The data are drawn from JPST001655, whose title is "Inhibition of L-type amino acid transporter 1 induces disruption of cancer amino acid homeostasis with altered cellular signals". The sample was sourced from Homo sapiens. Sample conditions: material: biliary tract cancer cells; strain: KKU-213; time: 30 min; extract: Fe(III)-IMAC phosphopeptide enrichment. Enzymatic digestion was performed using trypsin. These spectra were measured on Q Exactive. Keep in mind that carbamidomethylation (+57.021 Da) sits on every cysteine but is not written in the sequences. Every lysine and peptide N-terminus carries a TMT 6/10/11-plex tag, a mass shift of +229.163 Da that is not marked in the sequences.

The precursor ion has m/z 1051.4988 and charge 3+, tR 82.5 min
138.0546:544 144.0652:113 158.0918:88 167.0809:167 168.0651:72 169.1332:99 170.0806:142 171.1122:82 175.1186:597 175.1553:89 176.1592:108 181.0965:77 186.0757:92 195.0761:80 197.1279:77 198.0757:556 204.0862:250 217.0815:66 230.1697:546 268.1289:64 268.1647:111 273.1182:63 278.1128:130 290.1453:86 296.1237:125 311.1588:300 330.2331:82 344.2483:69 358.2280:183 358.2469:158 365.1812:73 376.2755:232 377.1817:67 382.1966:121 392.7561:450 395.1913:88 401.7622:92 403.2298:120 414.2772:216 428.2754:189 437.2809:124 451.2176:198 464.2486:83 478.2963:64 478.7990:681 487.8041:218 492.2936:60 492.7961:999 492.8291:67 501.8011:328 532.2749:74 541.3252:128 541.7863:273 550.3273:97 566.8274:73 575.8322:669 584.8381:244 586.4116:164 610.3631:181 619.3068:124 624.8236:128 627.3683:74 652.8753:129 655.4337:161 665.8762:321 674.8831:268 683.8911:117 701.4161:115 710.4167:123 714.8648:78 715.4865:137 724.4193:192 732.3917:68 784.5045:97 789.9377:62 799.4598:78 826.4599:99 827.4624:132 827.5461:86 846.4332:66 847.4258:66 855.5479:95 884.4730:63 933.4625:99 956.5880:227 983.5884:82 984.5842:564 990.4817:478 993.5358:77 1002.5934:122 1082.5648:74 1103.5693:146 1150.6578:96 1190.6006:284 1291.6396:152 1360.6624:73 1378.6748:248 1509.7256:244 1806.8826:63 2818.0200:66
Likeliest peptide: QKS(+79.97)AEPS(+79.97)PTVMSTSLGSNLSELDR
Certainty: 85%
Molecular formula: C120[13C]8H218N32[15N]2O51P2S; Calculated mass: 3151.4915 Da; Error: -5.4 ppm; Intensity explained: 41%; Protein: Paxillin (PXN, P49023); Position in protein: 124-147; Taxon: Homo sapiens; Measured neutral mass: 3151.475 Da; Stretches of unproven order: S3-E5, P6-S7, P8-V10
Explained peaks: 158.09 [y1-NH3+] | 175.12 [y1+] | 230.17 [intact tag] | 273.12 [y2-NH3+] | 290.15 [y2+] | 330.23 [a1+] | 358.23 [b1+] | 358.25 [b2++] | 392.76 [b3-H3PO4++] | 403.23 [y3+] | 428.28 [b4-H3PO4++] | 492.80 [b5-H3PO4++] | 532.27 [y4+] | 541.33 [b6-H3PO4++] | 541.79 [b5++] | 619.31 [y5+] | 624.82 [b7-H3PO4++] | 715.49 [b2+] | 732.39 [y6+] | 784.50 [b3-H3PO4+] | 846.43 [y7+] | 855.55 [b4-H3PO4+] | 933.46 [y8+] | 984.58 [b5-H3PO4+] | 990.48 [y9+] | 1082.56 [b5+] | 1103.57 [y10+] | 1190.60 [y11+] | 1291.64 [y12+] | 1360.66 [y13-H2O+] | 1378.67 [y13+] | 1509.73 [y14+] | 1806.88 [y17+]